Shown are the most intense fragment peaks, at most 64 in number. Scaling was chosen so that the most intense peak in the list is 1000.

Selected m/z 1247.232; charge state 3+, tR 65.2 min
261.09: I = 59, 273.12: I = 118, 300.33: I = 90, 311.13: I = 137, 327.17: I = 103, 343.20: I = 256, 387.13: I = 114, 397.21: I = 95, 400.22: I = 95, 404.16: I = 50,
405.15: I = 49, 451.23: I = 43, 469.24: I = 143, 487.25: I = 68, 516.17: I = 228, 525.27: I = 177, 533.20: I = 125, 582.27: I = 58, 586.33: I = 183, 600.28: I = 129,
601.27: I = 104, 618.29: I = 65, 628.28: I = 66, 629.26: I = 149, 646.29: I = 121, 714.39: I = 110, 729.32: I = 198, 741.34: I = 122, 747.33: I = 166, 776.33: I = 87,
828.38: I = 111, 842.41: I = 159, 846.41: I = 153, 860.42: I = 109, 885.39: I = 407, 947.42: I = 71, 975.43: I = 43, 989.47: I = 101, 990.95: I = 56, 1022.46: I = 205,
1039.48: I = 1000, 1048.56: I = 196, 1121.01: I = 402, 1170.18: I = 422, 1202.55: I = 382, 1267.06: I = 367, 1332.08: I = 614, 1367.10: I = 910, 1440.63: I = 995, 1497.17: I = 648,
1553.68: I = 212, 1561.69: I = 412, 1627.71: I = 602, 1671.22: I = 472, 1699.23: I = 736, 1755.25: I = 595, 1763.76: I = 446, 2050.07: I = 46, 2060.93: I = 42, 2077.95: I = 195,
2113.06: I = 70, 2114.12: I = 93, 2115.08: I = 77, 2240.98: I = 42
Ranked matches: {"TIQGSMELFAEEYYPSSDRNLQASHGSSEQYSK": "99%"}
PTMs: none
Elemental formula: C160H239N43O59S
From protein: Methylcytosine dioxygenase TET2 (Tet2, Q4JK59)
Protein positions: 323-355
Species: Mus musculus
Fragment assignments:
397.21  y3
525.27  y4
741.34  y6
828.38  y7
885.39  y8
1022.46  y9
846.41  y15^2
990.95  y18^2
2077.95  y19
1039.48  y19^2
1121.01  y20^2
1202.55  y21^2
1267.06  y22^2
1367.10  y24^2
1440.63  y25^2
1497.17  y26^2
1561.69  y27^2
1699.23  y30^2
343.20  b3
400.22  b4
487.25  b5
618.29  b6
747.33  b7
860.42  b8
646.29  y12-NH3^2
2060.93  y19-NH3
469.24  b5-H2O
600.28  b6-H2O
601.27  b6-NH3
729.32  b7-H2O
842.41  b8-H2O
989.47  b9-H2O
261.09  ME internal
273.12  QGS internal
404.16  QGSM internal
405.15  GSME internal

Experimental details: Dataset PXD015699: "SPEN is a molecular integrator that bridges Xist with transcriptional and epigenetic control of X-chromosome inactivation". Taxon: Mus musculus. Sample details: material: nuclear extract; extract: GFP-trap immunoprecipitate. Digestion was done with trypsin. Fragmentation was carried out by HCD, with Q Exactive HF-X as the instrument.